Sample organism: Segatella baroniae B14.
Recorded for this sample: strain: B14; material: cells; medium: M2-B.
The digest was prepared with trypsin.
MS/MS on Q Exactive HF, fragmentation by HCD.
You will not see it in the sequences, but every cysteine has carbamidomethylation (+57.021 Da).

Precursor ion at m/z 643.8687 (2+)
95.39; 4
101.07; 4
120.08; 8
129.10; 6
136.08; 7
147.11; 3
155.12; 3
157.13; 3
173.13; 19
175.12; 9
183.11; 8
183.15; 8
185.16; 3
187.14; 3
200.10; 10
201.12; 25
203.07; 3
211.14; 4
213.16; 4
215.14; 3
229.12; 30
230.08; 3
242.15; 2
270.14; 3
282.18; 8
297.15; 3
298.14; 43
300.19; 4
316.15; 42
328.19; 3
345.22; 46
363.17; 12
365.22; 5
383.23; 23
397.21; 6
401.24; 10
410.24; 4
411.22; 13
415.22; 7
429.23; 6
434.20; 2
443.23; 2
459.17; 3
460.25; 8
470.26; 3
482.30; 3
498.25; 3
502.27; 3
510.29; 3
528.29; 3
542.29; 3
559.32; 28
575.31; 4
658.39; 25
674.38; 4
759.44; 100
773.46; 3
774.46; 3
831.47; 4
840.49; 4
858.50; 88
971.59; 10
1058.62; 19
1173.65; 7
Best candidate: LDSIVTVVDGLR
Match confidence: 99%
PTMs: none
Elemental formula: C56H99N15O19
Error: -1.0 ppm
Intensity explained: 74%
Bonds covered: 10 of 11
From protein: Cobalamin synthesis protein/P47K family protein (PBR_1427, D8DVZ0)
Interpreted peaks:
175.12,y1
185.16,internal-IV-CO
201.12,a2
203.07,internal-DS
213.16,internal-IV
229.12,b2
282.18,internal-SIV-H2O
298.14,b3-H2O
300.19,internal-SIV
316.15,b3
328.19,y3-NH3
345.22,y3
401.24,a4
411.22,b4-H2O
415.22,internal-DSIV
429.23,b4
443.23,y4-NH3
460.25,y4
510.29,b5-H2O
542.29,y5-NH3
559.32,y5
658.39,y6
759.44,y7
840.49,y8-H2O
858.50,y8
971.59,y9
1058.62,y10
1173.65,y11